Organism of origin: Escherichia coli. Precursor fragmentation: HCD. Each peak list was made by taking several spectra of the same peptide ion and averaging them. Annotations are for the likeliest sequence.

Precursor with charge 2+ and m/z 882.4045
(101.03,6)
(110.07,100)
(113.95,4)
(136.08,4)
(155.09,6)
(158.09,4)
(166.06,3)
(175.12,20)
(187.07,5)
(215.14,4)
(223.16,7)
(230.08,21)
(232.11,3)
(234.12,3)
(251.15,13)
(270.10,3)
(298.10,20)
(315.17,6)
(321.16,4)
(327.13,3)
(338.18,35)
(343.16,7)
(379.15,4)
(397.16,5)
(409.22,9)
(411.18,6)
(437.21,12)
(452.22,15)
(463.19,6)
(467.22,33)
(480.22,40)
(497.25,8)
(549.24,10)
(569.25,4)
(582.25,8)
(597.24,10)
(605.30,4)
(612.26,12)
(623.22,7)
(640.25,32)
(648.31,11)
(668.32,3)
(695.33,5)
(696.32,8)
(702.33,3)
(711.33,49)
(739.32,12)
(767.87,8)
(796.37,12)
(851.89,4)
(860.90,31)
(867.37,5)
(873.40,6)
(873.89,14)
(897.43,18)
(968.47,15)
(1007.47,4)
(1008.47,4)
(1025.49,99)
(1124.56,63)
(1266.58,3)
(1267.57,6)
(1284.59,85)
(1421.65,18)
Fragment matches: y1 +R at 175.12, y2 +Y at 338.18, y3 +E at 467.22, y4 +D at 582.25, y5 +L at 695.33, y7 +TT at 897.43, y8 +A at 968.47, y9 +G at 1025.49, y10 +V at 1124.56, y11 +C[+57.0215] at 1284.59, y12 +H at 1421.65, y12++ at 711.33, y13++ +L at 767.87, b1 +[+43.0058]-G at 101.03, b2 +E at 230.08, b3 +L at 343.16, b4 +H at 480.22, b5 +C[+57.0215] at 640.25, b6 +V at 739.32, b8 +GA at 867.37, y1-NH3 at 158.09, y2-NH3 at 321.16, y9-H2O at 1007.47, y9-NH3 at 1008.47, y11-H2O at 1266.58, y11-NH3 at 1267.57, y12-H2O++ at 702.33, a3 at 315.17, a4 at 452.22, a5 at 612.26, prec-H2O++ at 873.40, prec-NH3++ at 873.89, int TL at 215.14, int LH-CO at 223.16, int LH at 251.15, int HC[+57.0215]-CO at 270.10, int HC[+57.0215] at 298.10, int HC[+57.0215]V at 397.16, int LHC[+57.0215] at 411.18, imm(H) at 110.07, imm(Y) at 136.08
Likeliest peptide: [+43.0058]-GELHC[+57.0215]VGATTLDEYR 0.99
Modified residues: carbamylation on the N-terminus and carbamidomethylation on C5
Chemical formula: C73H114N22O27S
Calculated monoisotopic mass: 1762.7944 Da
Explained intensity: 83%
Bonds covered: 13 of 14
Protein: Chaperone protein ClpB (clpB, P63284)
Protein positions: 306-320
Species: Escherichia coli
Order taken from the database: none